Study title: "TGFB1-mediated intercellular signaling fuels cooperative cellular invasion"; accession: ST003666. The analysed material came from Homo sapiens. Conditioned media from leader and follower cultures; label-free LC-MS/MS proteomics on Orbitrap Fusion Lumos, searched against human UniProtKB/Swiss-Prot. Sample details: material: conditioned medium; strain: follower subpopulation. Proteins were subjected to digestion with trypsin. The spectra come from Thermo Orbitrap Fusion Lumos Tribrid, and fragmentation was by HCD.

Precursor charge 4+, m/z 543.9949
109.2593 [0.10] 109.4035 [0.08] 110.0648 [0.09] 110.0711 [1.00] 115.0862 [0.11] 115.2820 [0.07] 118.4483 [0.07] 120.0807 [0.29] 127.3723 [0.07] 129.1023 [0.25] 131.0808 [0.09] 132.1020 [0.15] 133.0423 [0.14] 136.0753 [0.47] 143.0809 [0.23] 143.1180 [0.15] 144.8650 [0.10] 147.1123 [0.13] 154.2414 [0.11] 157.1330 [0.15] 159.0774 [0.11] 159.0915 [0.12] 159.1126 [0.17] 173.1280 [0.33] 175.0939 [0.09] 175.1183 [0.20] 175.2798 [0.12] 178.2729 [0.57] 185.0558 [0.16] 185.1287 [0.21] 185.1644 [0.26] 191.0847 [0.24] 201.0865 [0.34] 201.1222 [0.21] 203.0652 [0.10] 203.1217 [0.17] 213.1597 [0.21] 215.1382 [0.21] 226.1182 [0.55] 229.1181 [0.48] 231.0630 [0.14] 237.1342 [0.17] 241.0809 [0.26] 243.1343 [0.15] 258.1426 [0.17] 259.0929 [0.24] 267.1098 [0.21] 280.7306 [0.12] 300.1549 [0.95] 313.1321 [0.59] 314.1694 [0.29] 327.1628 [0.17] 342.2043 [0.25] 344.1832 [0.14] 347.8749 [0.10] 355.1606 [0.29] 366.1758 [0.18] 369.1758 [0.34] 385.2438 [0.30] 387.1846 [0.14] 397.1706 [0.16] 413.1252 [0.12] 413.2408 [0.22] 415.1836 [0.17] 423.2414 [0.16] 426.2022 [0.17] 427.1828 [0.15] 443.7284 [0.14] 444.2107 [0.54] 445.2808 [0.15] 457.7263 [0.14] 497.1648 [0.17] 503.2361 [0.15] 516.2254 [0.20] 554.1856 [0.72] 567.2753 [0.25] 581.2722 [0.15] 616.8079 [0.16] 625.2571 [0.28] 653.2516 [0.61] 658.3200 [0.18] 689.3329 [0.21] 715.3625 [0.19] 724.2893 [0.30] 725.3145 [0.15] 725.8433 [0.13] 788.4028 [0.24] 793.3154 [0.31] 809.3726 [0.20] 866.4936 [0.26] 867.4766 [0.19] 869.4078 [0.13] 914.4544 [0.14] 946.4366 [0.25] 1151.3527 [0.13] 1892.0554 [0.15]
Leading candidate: DDEHGVASMVSVHVEHPQEA
Confidence in the match: good, 90%
Modifications: none
Elemental formula: C90H137N27O34S
Monoisotopic mass: 2171.9542 Da
Precursor error: -1.7 ppm
Precursor neutral mass: 2171.950 Da
Cleavage: one end was not made by the enzyme
Order not fixed by the main ion series: E3-H4, S8-V12, V14-E15, P17-A20
Annotation:
ion	m/z
H immonium	110.0711
y2-H2O+	201.0865
a2+	203.0652
b2+	231.0630
internal PQE	355.1606
internal HVE	366.1758
y4-H2O+	426.2022
y4-NH3+	427.1828
y4+	444.2107
b4+	497.1648
internal HVEH	503.2361
b5+	554.1856
y5+	581.2722
a6+	625.2571
b6+	653.2516
b7+	724.2893
b8-H2O+	793.3154
y7+	809.3726
y8+	946.4366